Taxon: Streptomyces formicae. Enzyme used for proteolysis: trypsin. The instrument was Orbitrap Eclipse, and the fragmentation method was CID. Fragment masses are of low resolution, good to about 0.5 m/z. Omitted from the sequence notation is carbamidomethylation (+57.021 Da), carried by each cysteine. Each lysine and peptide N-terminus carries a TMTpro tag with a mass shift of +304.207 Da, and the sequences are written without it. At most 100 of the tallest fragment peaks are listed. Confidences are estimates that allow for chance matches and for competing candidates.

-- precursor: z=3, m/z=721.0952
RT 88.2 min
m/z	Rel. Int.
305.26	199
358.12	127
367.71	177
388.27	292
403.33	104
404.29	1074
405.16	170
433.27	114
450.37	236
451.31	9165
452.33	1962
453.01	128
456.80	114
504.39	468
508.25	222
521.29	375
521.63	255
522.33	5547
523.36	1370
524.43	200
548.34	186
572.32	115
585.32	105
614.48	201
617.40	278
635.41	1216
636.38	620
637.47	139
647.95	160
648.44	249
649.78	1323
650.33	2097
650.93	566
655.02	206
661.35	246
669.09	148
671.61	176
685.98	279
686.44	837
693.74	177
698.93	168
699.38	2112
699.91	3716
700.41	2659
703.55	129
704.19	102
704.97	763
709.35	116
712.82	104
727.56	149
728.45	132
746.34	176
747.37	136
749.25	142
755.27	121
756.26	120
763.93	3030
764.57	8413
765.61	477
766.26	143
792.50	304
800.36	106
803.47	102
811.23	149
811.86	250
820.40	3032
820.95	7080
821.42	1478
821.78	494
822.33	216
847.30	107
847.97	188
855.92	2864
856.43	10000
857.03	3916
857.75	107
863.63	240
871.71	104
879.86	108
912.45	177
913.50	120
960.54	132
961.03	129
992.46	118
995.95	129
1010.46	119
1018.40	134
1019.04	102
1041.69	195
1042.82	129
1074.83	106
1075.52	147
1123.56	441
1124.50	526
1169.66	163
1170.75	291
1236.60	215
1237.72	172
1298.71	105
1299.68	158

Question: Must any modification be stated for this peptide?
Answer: No, there is none to report.

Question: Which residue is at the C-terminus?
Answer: Lysine (K)

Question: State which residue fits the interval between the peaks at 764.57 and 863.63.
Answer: The residue matching the gap of 99.06 is valine (V), residue mass 99.07.

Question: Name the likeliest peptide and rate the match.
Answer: VPLLNAEQEVELAK
Confidence in the match: firm, 99%

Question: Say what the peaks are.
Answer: y1 = 451.31, y2 = 522.33, y3 = 635.41, y4 = 764.57, y5 = 863.63, y9++ = 661.35, b1 = 404.29, b3 = 614.48, b7++ = 521.29, b9++ = 650.33, b10++ = 699.38, b11++ = 763.93, b12++ = 820.95, b13++ = 856.43, y2-H2O = 504.39, y3-H2O = 617.40, b1 M+1 = 405.16, y1 M+1 = 452.33, y2 M+1 = 523.36, y3 M+1 = 636.38, y4 M+1 = 765.61

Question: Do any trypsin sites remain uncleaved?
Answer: No.

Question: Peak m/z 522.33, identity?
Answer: The peak at m/z 522.33 is y2: the last 2 residues (AK), charge 1+.

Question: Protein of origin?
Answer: RNA polymerase sigma factor SigA (sigA, A0A291QGY4), residues 226 to 239.

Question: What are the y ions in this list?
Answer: y1, y2, y3, y4, y5 and y9.